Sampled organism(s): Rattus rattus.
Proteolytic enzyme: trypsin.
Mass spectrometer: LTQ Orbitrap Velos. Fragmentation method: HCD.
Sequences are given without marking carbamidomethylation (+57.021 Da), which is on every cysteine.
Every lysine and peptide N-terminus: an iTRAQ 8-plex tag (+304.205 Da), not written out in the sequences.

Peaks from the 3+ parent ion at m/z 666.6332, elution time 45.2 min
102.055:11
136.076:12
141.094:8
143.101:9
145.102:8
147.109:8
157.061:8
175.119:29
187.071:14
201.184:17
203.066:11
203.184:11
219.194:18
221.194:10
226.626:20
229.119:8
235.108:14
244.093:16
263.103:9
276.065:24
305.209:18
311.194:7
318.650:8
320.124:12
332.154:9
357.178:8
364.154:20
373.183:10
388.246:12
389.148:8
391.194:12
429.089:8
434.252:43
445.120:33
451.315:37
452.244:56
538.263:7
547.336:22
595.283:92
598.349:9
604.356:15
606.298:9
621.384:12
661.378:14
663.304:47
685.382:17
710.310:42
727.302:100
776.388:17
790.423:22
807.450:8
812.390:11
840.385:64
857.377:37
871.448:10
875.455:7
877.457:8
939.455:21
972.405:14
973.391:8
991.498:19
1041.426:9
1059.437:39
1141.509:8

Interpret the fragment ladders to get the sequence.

With a charge of 3+, the precursor at m/z 666.6332 amounts to 1996.878 Da as a neutral molecule.

y ladder, read from the C-terminal end, beginning with water plus a proton (19.018):
y1 175.119: +156.101 = R
y3 391.194: +216.075 = tentatively D + T, or E + S, order unknown
y4 538.263: +147.069 = F
y5 595.283: +57.020 = G
y6 710.310: +115.027 = D
y7 857.377: +147.067 = F
y8 972.405: +115.028 = D
y9 1059.437: +87.032 = S
Subtracting the last y ion from MH+: 938.45 = a gap that this step does not resolve

b series, reading in from the N-terminus, initial value a proton (1.007):
b1 452.244: +451.237 = M(+15.99) with the terminal +304.21
b3 727.302: +275.058 = tentatively C(+57.02) + D, order unknown
b4 840.385: +113.083 = L/I
b5 939.455: +99.070 = V
b7 1141.509: +202.054 = tentatively D + S, order unknown

From these steps alone: M[Oxidation](275.058 Da)LVSDFDGF(216.075 Da)R. L = Leu or Ile.

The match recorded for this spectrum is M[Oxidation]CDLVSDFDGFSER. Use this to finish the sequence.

275.058 = C[Carbamidomethyl]D (calculated 275.058)
216.075 = SE (calculated 216.075)
Calculated mass 1996.881 Da; observed 1996.878 Da.

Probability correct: 99%
Fragment annotation: 102.06 = Imm-E, 175.12 = y1, 203.07 = internal-SD, 229.12 = internal-DL, 235.11 = internal-FS, 263.10 = internal-DF, 276.07 = internal-CD, 305.21 = whole tag, 320.12 = internal-FDG, 364.15 = internal-FSE, 373.18 = y3-H2O, 389.15 = internal-CDL, 391.19 = y3, 452.24 = b1, 538.26 = y4, 595.28 = y5, 663.30 = b3-CH4SO, 710.31 = y6, 727.30 = b3, 776.39 = b4-CH4SO, 812.39 = a4, 840.39 = b4, 857.38 = y7, 875.46 = b5-CH4SO, 939.46 = b5, 972.41 = y8, 973.39 = y8+i, 1041.43 = y9-H2O, 1059.44 = y9, 1141.51 = b7